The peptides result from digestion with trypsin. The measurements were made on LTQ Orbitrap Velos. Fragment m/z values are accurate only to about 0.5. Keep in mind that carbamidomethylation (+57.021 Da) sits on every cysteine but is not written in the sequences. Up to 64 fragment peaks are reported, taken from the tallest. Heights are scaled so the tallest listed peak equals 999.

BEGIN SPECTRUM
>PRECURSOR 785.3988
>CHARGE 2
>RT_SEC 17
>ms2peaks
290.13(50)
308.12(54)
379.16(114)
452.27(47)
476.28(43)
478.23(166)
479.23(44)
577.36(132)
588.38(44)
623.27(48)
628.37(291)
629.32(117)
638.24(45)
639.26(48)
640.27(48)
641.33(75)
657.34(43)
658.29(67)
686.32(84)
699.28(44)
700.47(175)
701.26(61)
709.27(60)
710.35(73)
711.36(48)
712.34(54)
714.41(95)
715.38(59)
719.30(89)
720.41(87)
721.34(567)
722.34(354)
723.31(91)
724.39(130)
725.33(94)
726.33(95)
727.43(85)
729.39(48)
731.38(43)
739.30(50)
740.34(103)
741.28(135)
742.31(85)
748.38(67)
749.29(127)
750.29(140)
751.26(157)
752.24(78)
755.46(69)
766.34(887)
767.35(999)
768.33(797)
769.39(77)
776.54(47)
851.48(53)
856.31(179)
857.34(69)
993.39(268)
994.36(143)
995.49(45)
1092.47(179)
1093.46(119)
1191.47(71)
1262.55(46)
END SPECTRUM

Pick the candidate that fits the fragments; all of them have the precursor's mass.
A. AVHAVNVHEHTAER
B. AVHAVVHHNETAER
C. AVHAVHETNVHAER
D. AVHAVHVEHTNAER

Select B (AVHAVVHHNETAER).

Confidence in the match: high
Ions assigned: b3-H2O 290.13 | b3 308.12 | b4 379.16 | y4 476.28 | b5 478.23 | b5 iso1 479.23 | b6 577.36 | a7 686.32 | y12^2 700.47 | b7 714.41 | y6 719.30 | y13^2 750.29 | precursor-H2O^2 776.54 | b8 851.48 | y7 856.31 | y7 iso1 857.34 | y8 993.39 | y8 iso1 994.36 | y9 1092.47 | y9 iso1 1093.46 | y10 1191.47 | y11 1262.55